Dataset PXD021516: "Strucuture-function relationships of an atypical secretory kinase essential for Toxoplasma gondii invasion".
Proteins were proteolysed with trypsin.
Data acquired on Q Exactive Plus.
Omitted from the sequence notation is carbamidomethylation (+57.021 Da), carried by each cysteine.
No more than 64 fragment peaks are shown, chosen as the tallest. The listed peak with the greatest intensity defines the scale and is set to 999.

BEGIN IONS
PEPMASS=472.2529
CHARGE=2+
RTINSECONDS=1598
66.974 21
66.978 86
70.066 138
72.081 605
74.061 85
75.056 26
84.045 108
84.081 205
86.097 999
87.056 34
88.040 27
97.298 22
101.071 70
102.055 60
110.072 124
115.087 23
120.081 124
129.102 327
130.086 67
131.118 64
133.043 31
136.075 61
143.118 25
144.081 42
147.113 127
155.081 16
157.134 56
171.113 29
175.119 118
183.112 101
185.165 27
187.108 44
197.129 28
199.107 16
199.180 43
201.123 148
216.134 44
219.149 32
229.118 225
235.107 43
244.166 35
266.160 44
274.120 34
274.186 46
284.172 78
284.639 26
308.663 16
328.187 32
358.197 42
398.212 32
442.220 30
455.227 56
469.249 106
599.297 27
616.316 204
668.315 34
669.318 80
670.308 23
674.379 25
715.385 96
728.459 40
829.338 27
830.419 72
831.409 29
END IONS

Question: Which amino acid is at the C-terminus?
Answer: K (lysine).

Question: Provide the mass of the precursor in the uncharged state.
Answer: The expression (m/z − 1.00728) × 2 evaluates to 942.491 Da.

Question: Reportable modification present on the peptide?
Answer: Negative.

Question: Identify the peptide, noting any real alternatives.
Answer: LDVFANHK - 0.99

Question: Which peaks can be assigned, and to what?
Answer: V immonium 72.08 | K-NH3 immonium 84.08 | L/I immonium 86.10 | N immonium 87.06 | D immonium 88.04 | H immonium 110.07 | F immonium 120.08 | y1-H2O 129.10 | y1-NH3 130.09 | y1 147.11 | a2 201.12 | b2 229.12 | y2-H2O 266.16 | y2 284.17 | y5++ 308.66 | b3 328.19 | y6++ 358.20 | y3 398.21 | y4 469.25 | y5-NH3 599.30 | y5 616.32 | y6 715.39 | y7 830.42

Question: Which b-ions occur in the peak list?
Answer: b2 and b3.